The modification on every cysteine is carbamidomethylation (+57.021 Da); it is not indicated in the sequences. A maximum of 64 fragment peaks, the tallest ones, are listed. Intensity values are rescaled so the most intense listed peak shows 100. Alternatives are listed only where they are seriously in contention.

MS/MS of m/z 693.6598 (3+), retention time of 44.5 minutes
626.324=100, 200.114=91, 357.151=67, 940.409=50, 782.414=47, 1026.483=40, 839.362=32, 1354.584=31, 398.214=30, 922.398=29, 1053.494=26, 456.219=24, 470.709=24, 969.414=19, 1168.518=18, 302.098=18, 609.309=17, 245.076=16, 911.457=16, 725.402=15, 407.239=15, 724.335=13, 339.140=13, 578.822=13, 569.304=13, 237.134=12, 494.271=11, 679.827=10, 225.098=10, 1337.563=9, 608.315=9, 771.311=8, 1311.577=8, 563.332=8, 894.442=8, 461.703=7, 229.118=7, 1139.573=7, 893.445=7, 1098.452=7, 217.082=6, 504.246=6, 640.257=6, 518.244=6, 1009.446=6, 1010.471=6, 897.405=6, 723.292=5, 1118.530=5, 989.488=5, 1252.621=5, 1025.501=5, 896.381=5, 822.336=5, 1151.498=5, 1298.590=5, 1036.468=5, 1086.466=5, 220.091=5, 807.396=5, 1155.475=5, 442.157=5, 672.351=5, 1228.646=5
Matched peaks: 220.091 y_2 +SN | 357.151 y_3 +H | 456.219 y_4 +V | 569.304 y_5 +L | 626.324 y_6 +G | 782.414 y_8 +GV | 911.457 y_9 +E | 1026.483 y_10 +D | 1139.573 y_11 +L | 200.114 b_1 +(carb)-R | 398.214 b_3 +PT | 609.309 b_5 +PN | 724.335 b_6 +D | 839.362 b_7 +D | 940.409 b_8 +T | 470.709 b_8^2 | 1053.494 b_9 +L | 1168.518 b_10 +D | 1354.584 b_12 +EG | 339.140 y_3-H2O | 608.315 y_6-H2O | 893.445 y_9-H2O | 822.336 b_7-NH3 | 922.398 b_8-H2O | 461.703 b_8-H2O^2 | 1036.468 b_9-NH3 | 518.244 b_9-H2O^2 | 1151.498 b_10-NH3 | 1337.563 b_12-NH3 | 1025.501 a_9 | 217.082 int. DT | 225.098 int. HS | 229.118 int. LD | 237.134 int. VH | 245.076 int. DE | 302.098 int. DEG | 407.239 int. GLVH | 442.157 int. PNDD | 640.257 int. PTPNDD | 894.442 y_9-H2O 13C
Putative peptide: (carb)-RPTPNDDTLDEGVGLVHSN
Probability correct: 0.99
Other candidates: none
Theoretical neutral mass: 2077.9665 Da | Precursor mass error: -4.3 ppm | Share of listed intensity explained: 83% | Bond coverage: 15 of 18 | Residues whose order the peaks leave open: P2-T3, P4-N5, S18-N19

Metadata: The sample analysed here came from Homo sapiens. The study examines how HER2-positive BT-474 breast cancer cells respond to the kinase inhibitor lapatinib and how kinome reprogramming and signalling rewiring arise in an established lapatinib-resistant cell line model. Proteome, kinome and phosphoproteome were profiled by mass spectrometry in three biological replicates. Sample conditions: strain: BT-474; material: cultured breast cancer cells; extract: full proteome, hydrophilic strong anion exchange fractionation; fraction: 15. The fragmentation method was HCD.